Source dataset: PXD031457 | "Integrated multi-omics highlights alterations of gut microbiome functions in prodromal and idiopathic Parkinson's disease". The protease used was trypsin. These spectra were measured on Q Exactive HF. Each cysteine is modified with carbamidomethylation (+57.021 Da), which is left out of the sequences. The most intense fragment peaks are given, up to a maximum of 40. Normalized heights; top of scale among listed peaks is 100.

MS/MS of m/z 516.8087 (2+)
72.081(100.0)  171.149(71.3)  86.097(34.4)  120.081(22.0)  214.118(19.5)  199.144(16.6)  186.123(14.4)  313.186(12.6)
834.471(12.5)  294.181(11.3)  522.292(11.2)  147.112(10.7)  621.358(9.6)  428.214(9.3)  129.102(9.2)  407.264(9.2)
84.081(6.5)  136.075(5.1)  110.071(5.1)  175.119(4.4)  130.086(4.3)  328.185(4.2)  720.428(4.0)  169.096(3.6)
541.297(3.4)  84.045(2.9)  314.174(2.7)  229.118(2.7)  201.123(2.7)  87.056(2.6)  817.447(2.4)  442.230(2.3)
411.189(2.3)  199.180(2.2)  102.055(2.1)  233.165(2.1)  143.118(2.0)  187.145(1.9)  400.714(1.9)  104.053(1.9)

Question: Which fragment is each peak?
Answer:
- y1 +K, 147.112
- y2 +F, 294.181
- y3 +L, 407.264
- y4 +D, 522.292
- y5 +V, 621.358
- y6 +V, 720.428
- y7 +N, 834.471
- b2 +VV, 199.144
- b3 +N, 313.186
- y1-H2O, 129.102
- y1-NH3, 130.086
- y7-NH3, 817.447
- a2, 171.149
- VN-CO internal, 186.123
- DL-CO internal, 201.123
- VN internal, 214.118
- DL internal, 229.118
- VDL internal, 328.185
- NVVD internal, 428.214
- immonium V, 72.081
- immonium K-NH3, 84.081
- immonium L/I, 86.097
- immonium N, 87.056
- immonium F, 120.081

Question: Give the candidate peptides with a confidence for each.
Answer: VVNVVDLFK
Estimated probability: 99%

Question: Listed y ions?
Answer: y1, y2, y3, y4, y5, y6 and y7.

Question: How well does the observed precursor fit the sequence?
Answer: That is an error of +1.3 ppm, since the calculated m/z is 516.8080.